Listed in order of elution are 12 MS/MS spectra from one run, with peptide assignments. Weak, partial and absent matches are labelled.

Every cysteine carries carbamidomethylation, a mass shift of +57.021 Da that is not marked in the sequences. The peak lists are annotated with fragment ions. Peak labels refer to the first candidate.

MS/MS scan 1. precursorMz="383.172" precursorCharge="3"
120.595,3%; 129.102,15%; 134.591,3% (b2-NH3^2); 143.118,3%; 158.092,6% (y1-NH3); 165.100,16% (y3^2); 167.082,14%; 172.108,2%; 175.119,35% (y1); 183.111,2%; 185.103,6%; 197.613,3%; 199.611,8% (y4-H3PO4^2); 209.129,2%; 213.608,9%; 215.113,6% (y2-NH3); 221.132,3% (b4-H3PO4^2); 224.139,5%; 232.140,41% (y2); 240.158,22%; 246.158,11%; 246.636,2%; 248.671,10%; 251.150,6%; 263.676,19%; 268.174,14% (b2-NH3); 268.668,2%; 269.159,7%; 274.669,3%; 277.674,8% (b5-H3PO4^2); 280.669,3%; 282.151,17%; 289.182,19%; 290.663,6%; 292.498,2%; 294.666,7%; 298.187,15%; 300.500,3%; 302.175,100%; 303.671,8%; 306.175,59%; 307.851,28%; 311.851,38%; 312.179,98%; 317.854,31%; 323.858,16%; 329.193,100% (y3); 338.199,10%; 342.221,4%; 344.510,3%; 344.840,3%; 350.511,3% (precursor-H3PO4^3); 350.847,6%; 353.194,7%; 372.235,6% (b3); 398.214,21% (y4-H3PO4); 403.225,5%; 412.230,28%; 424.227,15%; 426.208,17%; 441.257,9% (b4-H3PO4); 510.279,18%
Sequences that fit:
- KRSS(ph)LS(ph)PGR (prob. 90%)
- KRS(ph)SLS(ph)PGR (prob. 5%)
Too few site-determining ions to place the modification firmly.

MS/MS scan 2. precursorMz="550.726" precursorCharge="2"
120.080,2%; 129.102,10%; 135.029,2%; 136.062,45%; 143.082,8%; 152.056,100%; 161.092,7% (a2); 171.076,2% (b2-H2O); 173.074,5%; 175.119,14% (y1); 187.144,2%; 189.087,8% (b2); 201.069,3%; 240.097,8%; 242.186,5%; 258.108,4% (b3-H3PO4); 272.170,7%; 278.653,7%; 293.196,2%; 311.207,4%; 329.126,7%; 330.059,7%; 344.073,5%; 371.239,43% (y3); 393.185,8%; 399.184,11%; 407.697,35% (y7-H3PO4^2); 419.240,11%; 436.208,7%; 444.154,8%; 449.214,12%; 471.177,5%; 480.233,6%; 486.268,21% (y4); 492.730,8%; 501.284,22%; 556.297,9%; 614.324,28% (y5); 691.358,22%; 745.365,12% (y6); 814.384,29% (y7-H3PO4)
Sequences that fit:
- STS(ph)MQDPVR (prob. 99%)

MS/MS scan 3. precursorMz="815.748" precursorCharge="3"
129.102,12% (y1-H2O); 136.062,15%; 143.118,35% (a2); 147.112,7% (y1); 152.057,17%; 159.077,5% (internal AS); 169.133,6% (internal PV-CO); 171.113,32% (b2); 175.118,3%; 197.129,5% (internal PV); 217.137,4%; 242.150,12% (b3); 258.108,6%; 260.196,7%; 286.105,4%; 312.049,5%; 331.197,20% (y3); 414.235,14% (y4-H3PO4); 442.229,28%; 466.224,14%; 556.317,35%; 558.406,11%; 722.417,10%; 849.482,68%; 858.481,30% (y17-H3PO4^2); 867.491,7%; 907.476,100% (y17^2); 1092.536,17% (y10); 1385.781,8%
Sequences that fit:
- GIASTSDPPTANIKPTPVVST(ph)PSK (prob. 80%)
- GIASTSDPPTANIKPTPVVS(ph)TPSK (prob. 5%)
Too few site-determining ions to place the modification firmly.

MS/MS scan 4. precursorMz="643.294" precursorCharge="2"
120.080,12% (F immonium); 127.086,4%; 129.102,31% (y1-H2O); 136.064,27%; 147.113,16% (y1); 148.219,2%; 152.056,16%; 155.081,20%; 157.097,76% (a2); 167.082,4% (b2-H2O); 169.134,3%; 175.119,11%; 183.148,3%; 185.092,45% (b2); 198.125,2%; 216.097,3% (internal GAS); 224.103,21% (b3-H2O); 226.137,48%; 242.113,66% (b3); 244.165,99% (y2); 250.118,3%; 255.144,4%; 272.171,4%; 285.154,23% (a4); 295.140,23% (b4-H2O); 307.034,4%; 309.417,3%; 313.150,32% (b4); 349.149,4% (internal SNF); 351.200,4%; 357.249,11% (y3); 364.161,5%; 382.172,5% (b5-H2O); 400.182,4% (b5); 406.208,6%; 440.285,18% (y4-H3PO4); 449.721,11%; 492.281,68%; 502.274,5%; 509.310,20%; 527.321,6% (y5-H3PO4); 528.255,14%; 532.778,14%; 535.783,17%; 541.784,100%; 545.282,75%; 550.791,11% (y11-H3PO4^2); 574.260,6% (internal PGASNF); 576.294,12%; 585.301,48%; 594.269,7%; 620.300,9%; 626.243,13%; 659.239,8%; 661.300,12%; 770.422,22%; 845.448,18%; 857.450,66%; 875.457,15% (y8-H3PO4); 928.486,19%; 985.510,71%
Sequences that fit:
- SPGASNFST(ph)LPK (prob. 75%)
- SPGASNFS(ph)TLPK (prob. 25%)
Too few site-determining ions to place the modification firmly.

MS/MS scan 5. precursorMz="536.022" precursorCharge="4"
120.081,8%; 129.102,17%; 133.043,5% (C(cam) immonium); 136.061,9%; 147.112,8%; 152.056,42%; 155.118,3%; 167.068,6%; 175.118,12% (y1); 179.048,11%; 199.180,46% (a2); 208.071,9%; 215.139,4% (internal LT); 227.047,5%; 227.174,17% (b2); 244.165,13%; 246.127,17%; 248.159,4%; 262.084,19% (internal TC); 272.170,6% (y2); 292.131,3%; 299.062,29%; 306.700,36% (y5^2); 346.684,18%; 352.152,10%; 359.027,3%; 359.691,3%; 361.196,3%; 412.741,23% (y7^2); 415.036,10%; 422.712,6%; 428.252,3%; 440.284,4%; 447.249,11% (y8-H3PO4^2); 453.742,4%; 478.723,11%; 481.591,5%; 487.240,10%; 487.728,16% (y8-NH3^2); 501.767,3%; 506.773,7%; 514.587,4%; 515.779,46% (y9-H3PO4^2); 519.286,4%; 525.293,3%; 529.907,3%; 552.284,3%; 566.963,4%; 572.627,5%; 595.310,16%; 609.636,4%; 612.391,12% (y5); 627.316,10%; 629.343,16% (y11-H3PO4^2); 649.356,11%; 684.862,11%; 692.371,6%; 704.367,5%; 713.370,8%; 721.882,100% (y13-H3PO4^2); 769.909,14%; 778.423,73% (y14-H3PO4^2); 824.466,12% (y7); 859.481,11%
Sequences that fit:
- LLTCLGQNLHS(ph)PDLARPR (prob. 99%)

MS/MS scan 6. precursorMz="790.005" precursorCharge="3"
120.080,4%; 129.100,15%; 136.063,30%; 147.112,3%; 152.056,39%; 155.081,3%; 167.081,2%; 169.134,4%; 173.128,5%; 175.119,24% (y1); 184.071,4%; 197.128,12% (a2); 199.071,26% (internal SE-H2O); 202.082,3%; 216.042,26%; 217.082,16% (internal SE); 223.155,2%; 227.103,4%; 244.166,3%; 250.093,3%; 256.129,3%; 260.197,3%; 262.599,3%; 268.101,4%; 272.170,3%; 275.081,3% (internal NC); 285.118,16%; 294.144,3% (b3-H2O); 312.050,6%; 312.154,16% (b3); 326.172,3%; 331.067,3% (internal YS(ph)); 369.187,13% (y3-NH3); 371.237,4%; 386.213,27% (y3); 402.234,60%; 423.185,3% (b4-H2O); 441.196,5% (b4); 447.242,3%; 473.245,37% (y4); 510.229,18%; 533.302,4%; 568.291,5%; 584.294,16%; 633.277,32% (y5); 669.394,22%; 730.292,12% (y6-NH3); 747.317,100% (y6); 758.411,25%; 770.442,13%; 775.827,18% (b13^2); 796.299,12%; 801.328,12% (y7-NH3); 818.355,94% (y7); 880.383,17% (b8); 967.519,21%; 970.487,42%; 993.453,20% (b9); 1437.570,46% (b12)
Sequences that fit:
- (pyro)-QISESTNHIYS(ph)NLANCSPNR (prob. 60%)
- (pyro)-QISESTNHIY(ph)SNLANCSPNR (prob. 35%)
Too few site-determining ions to place the modification firmly.

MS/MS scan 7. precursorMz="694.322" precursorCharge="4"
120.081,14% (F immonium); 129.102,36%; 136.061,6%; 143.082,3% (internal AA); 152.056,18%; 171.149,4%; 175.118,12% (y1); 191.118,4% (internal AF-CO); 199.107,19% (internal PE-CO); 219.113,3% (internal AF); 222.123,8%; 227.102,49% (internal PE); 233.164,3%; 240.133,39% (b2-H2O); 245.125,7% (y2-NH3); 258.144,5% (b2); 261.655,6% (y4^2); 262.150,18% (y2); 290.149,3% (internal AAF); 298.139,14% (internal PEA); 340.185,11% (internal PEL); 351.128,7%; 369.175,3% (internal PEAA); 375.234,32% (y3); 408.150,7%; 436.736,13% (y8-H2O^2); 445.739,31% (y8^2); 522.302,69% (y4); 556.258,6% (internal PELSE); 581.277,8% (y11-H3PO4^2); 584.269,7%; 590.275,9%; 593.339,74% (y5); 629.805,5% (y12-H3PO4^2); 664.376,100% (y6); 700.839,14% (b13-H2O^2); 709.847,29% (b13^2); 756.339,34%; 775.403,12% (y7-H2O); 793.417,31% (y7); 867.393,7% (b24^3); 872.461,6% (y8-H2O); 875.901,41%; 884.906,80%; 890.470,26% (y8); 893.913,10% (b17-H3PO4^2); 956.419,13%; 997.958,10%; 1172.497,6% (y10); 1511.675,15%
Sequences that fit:
- EKPELSEPSHLNGPSS(ph)DPEAAFLSR (prob. 80%)
- EKPELSEPSHLNGPS(ph)SDPEAAFLSR (prob. 15%)
Too few site-determining ions to place the modification firmly.

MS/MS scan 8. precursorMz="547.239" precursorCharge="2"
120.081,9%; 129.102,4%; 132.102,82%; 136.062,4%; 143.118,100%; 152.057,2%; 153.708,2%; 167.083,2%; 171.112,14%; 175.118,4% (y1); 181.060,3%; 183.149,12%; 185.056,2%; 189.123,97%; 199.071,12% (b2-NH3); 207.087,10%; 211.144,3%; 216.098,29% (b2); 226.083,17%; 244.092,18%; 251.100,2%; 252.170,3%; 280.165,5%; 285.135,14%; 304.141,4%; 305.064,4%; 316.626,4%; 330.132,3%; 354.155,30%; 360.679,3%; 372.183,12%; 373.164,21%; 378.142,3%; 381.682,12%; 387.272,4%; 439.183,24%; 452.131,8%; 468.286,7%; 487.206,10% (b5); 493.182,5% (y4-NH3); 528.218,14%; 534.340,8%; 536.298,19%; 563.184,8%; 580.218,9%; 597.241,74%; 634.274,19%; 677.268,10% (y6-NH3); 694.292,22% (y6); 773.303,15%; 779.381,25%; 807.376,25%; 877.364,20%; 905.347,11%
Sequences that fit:
- SQSPSPS(ph)PAR (prob. 30%)
- SQSPS(ph)PSPAR (prob. 30%)
- SQS(ph)PSPSPAR (prob. 25%)
Too few site-determining ions to place the modification firmly.

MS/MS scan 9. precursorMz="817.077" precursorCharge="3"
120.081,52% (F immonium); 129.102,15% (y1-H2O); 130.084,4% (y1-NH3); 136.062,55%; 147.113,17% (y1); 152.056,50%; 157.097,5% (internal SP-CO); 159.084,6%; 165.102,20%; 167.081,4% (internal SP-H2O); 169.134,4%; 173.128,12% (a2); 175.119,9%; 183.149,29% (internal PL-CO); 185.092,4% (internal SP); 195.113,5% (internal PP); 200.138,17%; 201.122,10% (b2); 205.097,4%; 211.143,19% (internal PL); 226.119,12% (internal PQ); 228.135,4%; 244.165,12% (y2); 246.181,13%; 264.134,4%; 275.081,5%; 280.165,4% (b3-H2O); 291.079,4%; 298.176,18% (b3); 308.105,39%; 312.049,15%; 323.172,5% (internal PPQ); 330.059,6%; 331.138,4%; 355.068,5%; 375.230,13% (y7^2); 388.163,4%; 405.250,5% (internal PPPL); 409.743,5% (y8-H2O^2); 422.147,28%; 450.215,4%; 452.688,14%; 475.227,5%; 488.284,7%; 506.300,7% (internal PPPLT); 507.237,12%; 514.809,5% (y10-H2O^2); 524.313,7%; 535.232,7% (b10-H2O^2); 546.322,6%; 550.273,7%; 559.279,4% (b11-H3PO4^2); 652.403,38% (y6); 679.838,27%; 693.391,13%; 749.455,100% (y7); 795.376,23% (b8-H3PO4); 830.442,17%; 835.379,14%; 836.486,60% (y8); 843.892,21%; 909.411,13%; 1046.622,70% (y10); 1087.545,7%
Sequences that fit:
- LSPFHGSS(ph)PPQSTPLSPPPLTPK (prob. 40%)
- LSPFHGS(ph)SPPQSTPLSPPPLTPK (prob. 20%)
- LSPFHGSSPPQST(ph)PLSPPPLTPK (prob. 15%)
- LSPFHGSSPPQS(ph)TPLSPPPLTPK (prob. 10%)
Too few site-determining ions to place the modification firmly.

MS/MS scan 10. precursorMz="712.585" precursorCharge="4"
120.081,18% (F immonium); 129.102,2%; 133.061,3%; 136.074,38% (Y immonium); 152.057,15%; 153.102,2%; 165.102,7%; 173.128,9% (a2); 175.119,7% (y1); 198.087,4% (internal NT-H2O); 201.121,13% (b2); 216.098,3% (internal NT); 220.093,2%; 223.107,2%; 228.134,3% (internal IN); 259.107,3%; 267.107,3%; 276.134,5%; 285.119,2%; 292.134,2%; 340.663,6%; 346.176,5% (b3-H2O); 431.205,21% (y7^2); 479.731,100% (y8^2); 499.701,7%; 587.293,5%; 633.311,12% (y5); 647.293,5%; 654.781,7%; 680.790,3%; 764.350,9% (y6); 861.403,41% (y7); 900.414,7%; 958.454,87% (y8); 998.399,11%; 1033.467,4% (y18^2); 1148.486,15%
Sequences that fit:
- LSYPPHSVS(ph)PTDINTSLPPMSSFHR (prob. 60%)
- LSYPPHSVSPTDINTS(ph)LPPMSSFHR (prob. 10%)
- LSYPPHS(ph)VSPTDINTSLPPMSSFHR (prob. 5%)
- LSYPPHSVSPTDINT(ph)SLPPMSSFHR (prob. 5%)
Too few site-determining ions to place the modification firmly.

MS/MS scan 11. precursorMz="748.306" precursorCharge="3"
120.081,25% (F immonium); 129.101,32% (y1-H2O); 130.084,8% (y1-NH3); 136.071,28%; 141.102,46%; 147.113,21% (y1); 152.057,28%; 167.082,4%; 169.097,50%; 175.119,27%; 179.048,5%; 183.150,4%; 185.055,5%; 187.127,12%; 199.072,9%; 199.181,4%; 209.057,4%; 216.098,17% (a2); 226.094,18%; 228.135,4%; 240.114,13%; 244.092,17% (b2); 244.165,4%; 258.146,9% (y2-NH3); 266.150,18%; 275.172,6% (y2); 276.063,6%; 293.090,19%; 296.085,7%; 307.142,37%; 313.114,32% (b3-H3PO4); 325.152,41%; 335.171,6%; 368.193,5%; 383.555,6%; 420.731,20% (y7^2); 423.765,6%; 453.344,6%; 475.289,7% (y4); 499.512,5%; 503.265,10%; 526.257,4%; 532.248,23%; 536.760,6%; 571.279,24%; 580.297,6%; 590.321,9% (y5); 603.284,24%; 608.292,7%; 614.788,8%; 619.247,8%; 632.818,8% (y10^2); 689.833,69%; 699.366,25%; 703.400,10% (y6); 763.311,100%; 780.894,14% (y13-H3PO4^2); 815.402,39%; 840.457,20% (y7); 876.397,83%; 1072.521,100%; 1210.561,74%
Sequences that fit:
- NES(ph)SSS(ph)VQNYFHLDSLQK (prob. 60%)
- NESSS(ph)S(ph)VQNYFHLDSLQK (prob. 15%)
- NESS(ph)SS(ph)VQNYFHLDSLQK (prob. 15%)
Too few site-determining ions to place the modification firmly.

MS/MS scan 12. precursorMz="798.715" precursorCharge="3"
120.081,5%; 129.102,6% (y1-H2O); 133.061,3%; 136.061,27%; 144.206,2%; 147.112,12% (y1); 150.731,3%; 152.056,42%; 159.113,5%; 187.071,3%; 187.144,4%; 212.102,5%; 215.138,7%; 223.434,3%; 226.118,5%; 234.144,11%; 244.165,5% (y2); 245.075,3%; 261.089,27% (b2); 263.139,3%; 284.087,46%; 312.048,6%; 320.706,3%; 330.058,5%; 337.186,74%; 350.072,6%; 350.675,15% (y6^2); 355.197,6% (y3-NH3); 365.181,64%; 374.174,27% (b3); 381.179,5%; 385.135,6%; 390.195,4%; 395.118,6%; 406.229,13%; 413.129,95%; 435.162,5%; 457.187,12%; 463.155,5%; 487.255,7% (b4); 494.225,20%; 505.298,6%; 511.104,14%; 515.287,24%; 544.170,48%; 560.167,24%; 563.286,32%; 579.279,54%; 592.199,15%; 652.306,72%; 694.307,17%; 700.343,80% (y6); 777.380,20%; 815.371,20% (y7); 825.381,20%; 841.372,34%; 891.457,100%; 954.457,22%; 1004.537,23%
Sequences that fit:
- MELILSTSPAELT(ph)LDPACQPK (prob. 50%)
- MELILSTS(ph)PAELTLDPACQPK (prob. 25%)
- MELILS(ph)TSPAELTLDPACQPK (prob. 10%)
- MELILST(ph)SPAELTLDPACQPK (prob. 5%)
Too few site-determining ions to place the modification firmly.

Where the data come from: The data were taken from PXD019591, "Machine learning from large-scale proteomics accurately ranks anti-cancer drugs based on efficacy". Sample from Homo sapiens. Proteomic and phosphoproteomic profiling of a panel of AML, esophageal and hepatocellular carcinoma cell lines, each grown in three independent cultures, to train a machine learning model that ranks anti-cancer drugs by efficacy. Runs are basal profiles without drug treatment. Recorded for this sample: material: cancer cell line. The proteins were cleaved with trypsin. The instrument used was Q Exactive Plus.